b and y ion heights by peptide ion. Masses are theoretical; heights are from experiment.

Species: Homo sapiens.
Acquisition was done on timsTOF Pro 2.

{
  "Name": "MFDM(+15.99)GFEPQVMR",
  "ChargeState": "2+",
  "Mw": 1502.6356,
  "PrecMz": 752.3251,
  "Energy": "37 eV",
  "peaks": [[630.339, 999, "y5"], [759.382, 957, "y6"], [306.159, 790, "y2"], [906.450, 701, "y7"], [963.472, 664, "y8"], [405.228, 651, "y3"], [598.200, 622, "b5"], [279.116, 613, "b2"], [541.179, 590, "b4"], [745.268, 585, "b6"], [533.286, 558, "y4"], [394.143, 539, "b3"], [874.311, 474, "b7"], [971.364, 367, "b8"], [1372.602, 307, "y11"], [1198.491, 297, "b10"], [1110.507, 270, "y9"], [1225.534, 139, "y10"]]
}

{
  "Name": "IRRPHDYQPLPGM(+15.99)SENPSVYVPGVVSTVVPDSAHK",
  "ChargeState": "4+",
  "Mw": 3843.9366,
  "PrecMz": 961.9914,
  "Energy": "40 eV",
  "peaks": [[388.220, 999, "b6++"], [696.878, 848, "y14++"], [654.321, 697, "y6"], [852.457, 593, "y8"], [638.849, 411, "b10++"], [746.412, 411, "y15++"], [897.441, 403, "b15++"], [1040.537, 386, "y10"], [533.781, 350, "b8++"], [1446.727, 341, "b26++"], [953.505, 322, "y9"], [1026.542, 319, "y20++"], [753.389, 305, "y7"], [570.306, 271, "y11++"], [1139.605, 252, "y11"], [1096.039, 249, "b19++"], [1227.105, 210, "b21++"], [1177.571, 204, "b20++"], [1392.748, 165, "y14"], [1295.695, 162, "y13"], [954.463, 67, "b16++"], [1491.817, 42, "y15"]]
}

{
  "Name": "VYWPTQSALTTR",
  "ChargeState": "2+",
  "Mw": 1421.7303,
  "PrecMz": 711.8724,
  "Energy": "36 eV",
  "peaks": [[877.474, 999, "y8"], [974.527, 963, "y9"], [546.271, 681, "b4"], [449.218, 666, "b3"], [1160.606, 666, "y10"], [776.426, 533, "y7"], [648.367, 476, "y6"], [263.139, 466, "b2"], [561.336, 353, "y5"]]
}

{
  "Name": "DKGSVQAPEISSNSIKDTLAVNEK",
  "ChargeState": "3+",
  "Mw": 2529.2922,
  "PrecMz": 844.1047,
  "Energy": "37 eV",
  "peaks": [[1072.066, 999, "y20++"], [390.198, 965, "y3"], [700.836, 891, "b14++"], [487.251, 808, "b5"], [686.347, 803, "b7"], [958.502, 793, "y18++"], [560.304, 754, "y5"], [609.340, 754, "y11++"], [489.267, 598, "y4"], [912.442, 598, "b9"], [513.267, 593, "b10++"], [392.203, 563, "b8++"], [783.400, 534, "b8"], [1022.531, 529, "y19++"], [889.463, 490, "y8"], [878.939, 485, "b17++"], [1128.079, 485, "b22++"], [615.310, 475, "b6"], [922.984, 407, "y17++"], [388.183, 387, "b4"], [774.436, 333, "y7"], [1418.749, 328, "y13"], [673.388, 264, "y6"]]
}

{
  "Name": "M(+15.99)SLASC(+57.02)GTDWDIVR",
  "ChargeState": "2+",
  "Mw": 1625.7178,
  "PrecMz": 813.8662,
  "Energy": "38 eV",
  "peaks": [[348.159, 999, "b3"], [235.075, 694, "b2"], [506.228, 686, "b5"], [961.474, 686, "y8"], [688.378, 646, "y5"], [502.298, 614, "y4"], [419.196, 574, "b4"], [824.328, 510, "b8"], [803.405, 437, "y6"], [387.271, 313, "y3"], [1121.504, 213, "y9"]]
}

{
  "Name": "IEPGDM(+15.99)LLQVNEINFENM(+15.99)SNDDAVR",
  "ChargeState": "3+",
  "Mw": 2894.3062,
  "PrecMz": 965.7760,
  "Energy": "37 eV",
  "peaks": [[657.275, 999, "y11++"], [575.278, 991, "y5"], [689.321, 984, "y6"], [941.915, 961, "y16++"], [1005.945, 831, "y17++"], [1226.609, 770, "b11"], [892.381, 724, "y15++"], [1112.566, 724, "b10"], [1313.543, 663, "y11"], [885.439, 648, "b8"], [772.355, 557, "b7"], [462.198, 534, "y8++"], [776.353, 519, "y7"], [1037.432, 458, "y9"], [1327.097, 389, "y23++"]]
}

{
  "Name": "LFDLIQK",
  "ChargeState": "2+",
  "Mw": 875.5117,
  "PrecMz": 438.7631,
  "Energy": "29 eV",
  "peaks": [[616.366, 999, "y5"], [376.187, 903, "b3"], [501.340, 878, "y4"], [763.435, 770, "y6"], [388.255, 617, "y3"], [489.271, 458, "b4"], [275.171, 229, "y2"]]
}

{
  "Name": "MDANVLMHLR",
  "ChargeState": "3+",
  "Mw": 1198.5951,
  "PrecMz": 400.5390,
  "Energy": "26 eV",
  "peaks": [[669.386, 999, "y5"], [425.262, 813, "y3"], [556.302, 806, "y4"], [768.455, 565, "y6"], [278.655, 529, "y4++"], [432.155, 395, "b4"], [953.535, 385, "y8"], [882.498, 313, "y7"]]
}

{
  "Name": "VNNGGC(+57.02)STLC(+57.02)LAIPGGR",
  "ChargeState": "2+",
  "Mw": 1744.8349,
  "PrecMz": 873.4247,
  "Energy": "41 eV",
  "peaks": [[1057.582, 999, "y10"], [289.162, 612, "y3"], [956.535, 498, "y9"], [790.315, 483, "b8"], [689.267, 414, "b7"], [843.451, 315, "y8"], [903.399, 270, "b9"], [386.215, 246, "y4"]]
}

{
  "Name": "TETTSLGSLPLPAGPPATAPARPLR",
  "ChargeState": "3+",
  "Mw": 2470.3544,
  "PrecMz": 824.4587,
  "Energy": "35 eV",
  "peaks": [[920.034, 999, "y19++"], [791.465, 824, "y16++"], [890.447, 711, "b9"], [602.352, 632, "y12++"], [848.007, 589, "y17++"], [686.396, 566, "y14++"], [355.227, 539, "y6++"], [777.362, 529, "b8"], [520.225, 503, "b5"], [1121.139, 400, "y23++"], [690.330, 384, "b7"], [231.098, 337, "b2"], [976.576, 288, "y20++"], [433.193, 284, "b4"], [1100.583, 278, "b11"], [1070.615, 251, "y22++"], [633.309, 212, "b6"], [891.523, 136, "y18++"]]
}

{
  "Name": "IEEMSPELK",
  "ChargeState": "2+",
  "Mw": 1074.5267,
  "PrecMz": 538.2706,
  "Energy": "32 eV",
  "peaks": [[833.407, 999, "y7"], [573.324, 967, "y5"], [243.134, 913, "b2"], [372.177, 795, "b3"], [503.217, 621, "b4"], [704.365, 614, "y6"], [590.249, 484, "b5"], [929.428, 437, "b8"], [486.292, 322, "y4"], [962.450, 208, "y8"]]
}

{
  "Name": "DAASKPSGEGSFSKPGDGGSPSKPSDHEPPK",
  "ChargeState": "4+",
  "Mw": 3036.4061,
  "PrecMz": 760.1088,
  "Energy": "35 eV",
  "peaks": [[341.218, 999, "y3"], [844.897, 863, "y17++"], [910.408, 717, "b20++"], [710.347, 605, "y14++"], [900.406, 560, "b10"], [906.432, 464, "y8"], [714.342, 267, "b8"], [1002.451, 61, "b22++"]]
}